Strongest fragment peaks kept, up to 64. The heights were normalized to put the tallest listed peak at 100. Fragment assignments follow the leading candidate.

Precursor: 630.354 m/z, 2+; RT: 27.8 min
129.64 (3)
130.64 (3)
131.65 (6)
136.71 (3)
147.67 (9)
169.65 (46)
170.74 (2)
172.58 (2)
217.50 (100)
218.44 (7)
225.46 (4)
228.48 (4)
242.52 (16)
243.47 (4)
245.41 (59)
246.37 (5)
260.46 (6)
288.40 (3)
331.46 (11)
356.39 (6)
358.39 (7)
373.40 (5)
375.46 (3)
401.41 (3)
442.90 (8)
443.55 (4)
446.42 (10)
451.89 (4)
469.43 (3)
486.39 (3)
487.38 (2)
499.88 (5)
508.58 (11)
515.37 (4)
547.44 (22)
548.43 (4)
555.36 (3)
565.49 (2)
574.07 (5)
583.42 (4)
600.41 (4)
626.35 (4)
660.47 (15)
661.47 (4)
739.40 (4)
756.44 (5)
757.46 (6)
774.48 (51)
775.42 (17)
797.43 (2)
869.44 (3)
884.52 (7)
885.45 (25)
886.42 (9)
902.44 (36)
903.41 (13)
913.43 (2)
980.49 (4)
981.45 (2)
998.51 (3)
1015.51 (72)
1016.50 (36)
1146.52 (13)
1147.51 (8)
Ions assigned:
y2: 260.46
y3: 331.46
y4: 446.42
y5: 547.44
y6: 660.47
y7: 774.48
y8: 902.44
y8^2+: 451.89
y9: 1015.51
y9^2+: 508.58
y10: 1146.52
y10^2+: 574.07
b2: 245.41
b3: 358.39
b4: 486.39
b5: 600.41
y7-17: 757.46
y8-18: 884.52
y8-17: 885.45
b4-17: 469.43
b5-17: 583.42
b7-17: 797.43
a2: 217.50
y5 13C: 548.43
y6 13C: 661.47
y7 13C: 775.42
y8-17 13C: 886.42
y8 13C: 903.41
y9 13C: 1016.50
y10 13C: 1147.51
Best match: IMLQNLTDALK (0.99)
Mods: none; Intensity explained: 75%; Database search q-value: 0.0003; Organism: Drosophila melanogaster; Stretches of unproven order: L10-K11

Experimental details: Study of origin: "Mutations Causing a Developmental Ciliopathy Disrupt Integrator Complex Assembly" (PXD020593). Organisms in this study: Drosophila melanogaster and Homo sapiens. Sample details: strain: S2. Proteins were subjected to digestion with trypsin. The measurements were made on Orbitrap Fusion. Fragment tolerance: 0.5 m/z.